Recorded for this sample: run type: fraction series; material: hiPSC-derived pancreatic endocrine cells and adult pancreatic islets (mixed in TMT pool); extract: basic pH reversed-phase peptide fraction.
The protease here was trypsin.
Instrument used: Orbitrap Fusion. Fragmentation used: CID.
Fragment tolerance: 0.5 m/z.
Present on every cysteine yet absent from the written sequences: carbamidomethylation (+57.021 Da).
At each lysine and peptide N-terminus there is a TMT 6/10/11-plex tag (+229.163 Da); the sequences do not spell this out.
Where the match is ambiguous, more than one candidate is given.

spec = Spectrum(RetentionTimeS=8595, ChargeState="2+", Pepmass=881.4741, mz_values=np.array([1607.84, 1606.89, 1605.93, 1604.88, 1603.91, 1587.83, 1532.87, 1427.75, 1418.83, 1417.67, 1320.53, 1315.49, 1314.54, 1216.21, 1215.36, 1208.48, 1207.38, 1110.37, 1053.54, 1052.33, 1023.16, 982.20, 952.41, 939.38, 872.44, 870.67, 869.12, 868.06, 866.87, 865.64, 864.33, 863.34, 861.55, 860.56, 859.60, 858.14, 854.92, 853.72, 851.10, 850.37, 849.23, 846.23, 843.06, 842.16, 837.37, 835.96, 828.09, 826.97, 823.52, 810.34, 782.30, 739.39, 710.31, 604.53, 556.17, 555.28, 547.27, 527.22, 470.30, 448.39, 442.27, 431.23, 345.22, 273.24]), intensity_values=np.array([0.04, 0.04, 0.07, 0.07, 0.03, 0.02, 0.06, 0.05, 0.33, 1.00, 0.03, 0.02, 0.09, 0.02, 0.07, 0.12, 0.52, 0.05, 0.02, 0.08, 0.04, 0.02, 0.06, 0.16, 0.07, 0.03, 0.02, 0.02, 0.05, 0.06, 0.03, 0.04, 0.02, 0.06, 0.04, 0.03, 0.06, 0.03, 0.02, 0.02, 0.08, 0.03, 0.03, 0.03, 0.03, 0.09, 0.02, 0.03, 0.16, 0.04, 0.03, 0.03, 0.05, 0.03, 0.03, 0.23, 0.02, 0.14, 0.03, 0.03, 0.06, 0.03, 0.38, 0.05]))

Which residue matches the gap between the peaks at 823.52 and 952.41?
The difference is 128.89, which corresponds to glutamate (E), residue mass 129.04.

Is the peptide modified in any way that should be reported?
None to report.

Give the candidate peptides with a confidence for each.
{"DPLPSAELYVLCR": 0.99}

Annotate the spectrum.
b1: 345.22
y3-NH3: 431.23
b2: 442.27
a3: 527.22
y4: 547.27
b3: 555.28
b3 M+1: 556.17
y5: 710.31
b5: 739.39
b6: 810.34
y6: 823.52
parent-H2O++: 872.44
b7: 939.38
y7: 952.41
b8: 1052.33
y9: 1110.37
y10: 1207.38
y10 M+1: 1208.48
b10: 1314.54
b10 M+1: 1315.49
y11: 1320.53
y12: 1417.67
y12 M+1: 1418.83
b11: 1427.75
b12: 1587.83